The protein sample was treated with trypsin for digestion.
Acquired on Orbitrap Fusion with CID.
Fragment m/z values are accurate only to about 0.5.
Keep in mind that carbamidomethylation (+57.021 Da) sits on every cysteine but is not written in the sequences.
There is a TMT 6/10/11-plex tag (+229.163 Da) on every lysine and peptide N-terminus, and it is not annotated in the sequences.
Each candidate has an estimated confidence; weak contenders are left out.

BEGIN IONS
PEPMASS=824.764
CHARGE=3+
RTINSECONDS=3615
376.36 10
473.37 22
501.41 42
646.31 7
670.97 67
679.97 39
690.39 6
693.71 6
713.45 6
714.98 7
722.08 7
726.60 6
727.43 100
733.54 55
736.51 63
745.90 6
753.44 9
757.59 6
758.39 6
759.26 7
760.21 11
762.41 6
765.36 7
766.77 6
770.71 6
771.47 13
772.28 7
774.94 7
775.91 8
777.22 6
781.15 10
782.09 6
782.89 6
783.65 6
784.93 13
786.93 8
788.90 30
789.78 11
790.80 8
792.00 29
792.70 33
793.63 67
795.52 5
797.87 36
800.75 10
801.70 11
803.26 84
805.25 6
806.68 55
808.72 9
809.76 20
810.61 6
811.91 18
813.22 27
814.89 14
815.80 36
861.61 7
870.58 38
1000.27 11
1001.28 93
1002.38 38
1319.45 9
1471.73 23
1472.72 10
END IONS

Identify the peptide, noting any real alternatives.
APHAM(+15.99)ISSCGTIPGNPYPK (near certain, 99%)

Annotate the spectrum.
727.43: b(12)-H2O^2
670.97: b(11)-H2O^2
736.51: b(12)^2
733.54: y(4)
501.41: y(7)^2
679.97: b(11)^2
870.58: b(15)^2
813.22: b(14)^2
1471.73: b(12)
473.37: y(2)
784.93: b(13)^2
760.21: y(12)^2
1000.27: b(17)^2
376.36: y(1)
1472.72: b(12) 13C
753.44: b(5)
775.91: b(13)-H2O^2
861.61: b(15)-H2O^2

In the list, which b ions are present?
b5, b11, b12, b13, b14, b15 and b17.

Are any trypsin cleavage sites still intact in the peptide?
Missed sites: 0.